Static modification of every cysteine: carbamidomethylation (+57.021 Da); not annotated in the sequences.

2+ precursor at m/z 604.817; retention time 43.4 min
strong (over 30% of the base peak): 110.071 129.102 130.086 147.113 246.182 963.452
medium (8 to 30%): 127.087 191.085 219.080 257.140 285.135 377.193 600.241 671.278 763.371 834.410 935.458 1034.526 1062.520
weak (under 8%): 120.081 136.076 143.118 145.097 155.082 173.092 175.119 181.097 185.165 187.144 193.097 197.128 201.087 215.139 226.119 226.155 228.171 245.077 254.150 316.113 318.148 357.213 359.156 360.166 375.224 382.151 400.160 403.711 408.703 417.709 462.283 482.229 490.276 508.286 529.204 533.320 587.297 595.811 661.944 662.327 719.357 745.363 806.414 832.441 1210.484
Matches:
1. GYRLN(+0.98)GTAEVK (0.90)
Modifications: deamidation on N5 | Theoretical neutral mass: 1207.6197 Da | Share of listed intensity explained: 69% | Backbone bonds with an ion: 7 of 10 | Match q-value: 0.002 | Species: Dehalobacter restrictus | Neutral mass: 1207.619 Da
Peak annotations:
963.452: b9
147.113: y1
246.182: y2
129.102: y1-18
130.086: y1-17
834.410: b8
935.458: a9
1062.520: b10
1034.526: a10
377.193: b3
763.371: b7
136.076: imm(Y)
806.414: a8
193.097: a2
490.276: b4
719.357: y7
145.097: int. TA-28
357.213: y3-18
408.703: b8-18^2
201.087: int. AE
832.441: y8
595.811: prec-18^2
359.156: int. GTAE
228.171: y2-18
155.082: int. TA-18
173.092: int. TA
745.363: b7-18
482.229: b9^2
587.297: b5-18
662.327: b6
360.166: b3-17
417.709: b8^2
462.283: a4
375.224: y3

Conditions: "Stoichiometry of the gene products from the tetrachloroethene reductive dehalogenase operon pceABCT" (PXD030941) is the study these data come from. Species sampled: Dehalobacter restrictus. The proteins were cleaved with trypsin. Fragment spectra were generated by HCD and measured on Orbitrap Exploris 480.